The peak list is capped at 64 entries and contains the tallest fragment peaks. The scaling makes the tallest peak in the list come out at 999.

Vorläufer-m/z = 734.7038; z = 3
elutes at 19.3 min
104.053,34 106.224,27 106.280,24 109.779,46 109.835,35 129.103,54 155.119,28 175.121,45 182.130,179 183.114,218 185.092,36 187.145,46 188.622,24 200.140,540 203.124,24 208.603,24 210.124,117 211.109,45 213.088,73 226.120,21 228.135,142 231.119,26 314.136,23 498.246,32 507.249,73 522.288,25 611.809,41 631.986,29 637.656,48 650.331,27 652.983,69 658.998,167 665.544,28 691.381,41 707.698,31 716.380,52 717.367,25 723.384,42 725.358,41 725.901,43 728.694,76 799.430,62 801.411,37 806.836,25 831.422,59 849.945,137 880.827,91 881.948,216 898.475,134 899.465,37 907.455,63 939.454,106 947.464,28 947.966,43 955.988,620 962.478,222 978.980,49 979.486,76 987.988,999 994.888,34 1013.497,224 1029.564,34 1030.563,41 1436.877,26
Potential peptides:
- QVPDTSEVRIDPNTNTLM[Oxidation]R (confidence 0.90)
Modified residues: oxidation on M18 | Molecular formula: C90H152N28O34S | Calculated mass: 2201.0746 Da | Backbone bonds with an ion: 8 of 18 | Species: Acididesulfobacillus acetoxydans | Observed mass: 2201.090 Da | Residues whose order the peaks leave open: Q1-V2, S6-E7, V8-D11, P12-T14, N15-M18
Interpreted peaks:
* 987.988 = y17++
* 955.988 = y17-CH4SO++
* 200.140 = a2
* 962.478 = y8
* 881.948 = y15++
* 658.998 = y17+++
* 228.135 = b2
* 849.945 = y15-CH4SO++
* 898.475 = y8-CH4SO
* 210.124 = b2-H2O
* 939.454 = y16++
* 728.694 = parent-H2O+++
* 979.486 = y17-H2O++ 13C
* 213.088 = internal PD
* 907.455 = y16-CH4SO++
* 831.422 = y14++
* 978.980 = y17-H2O++
* 175.121 = y1
* 211.109 = b2-NH3
* 723.384 = y12++
* 691.381 = y12-CH4SO++
* 611.809 = b11-H2O++
* 185.092 = internal PD-CO
* 104.053 = immonium M
* 498.246 = b9-NH3++
* 650.331 = y5
* 717.367 = b13-H2O++
* 314.136 = internal PDT

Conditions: Species: Acididesulfobacillus acetoxydans. The sample: strain: DSM 29876; material: cells; medium: anoxic basal medium with glycerol and yeast extract; time: mid-exponential phase; treatment: nitrate as electron acceptor (20 mM nitrate). The proteins underwent trypsin digestion. Instrument: Orbitrap Exploris 480, HCD.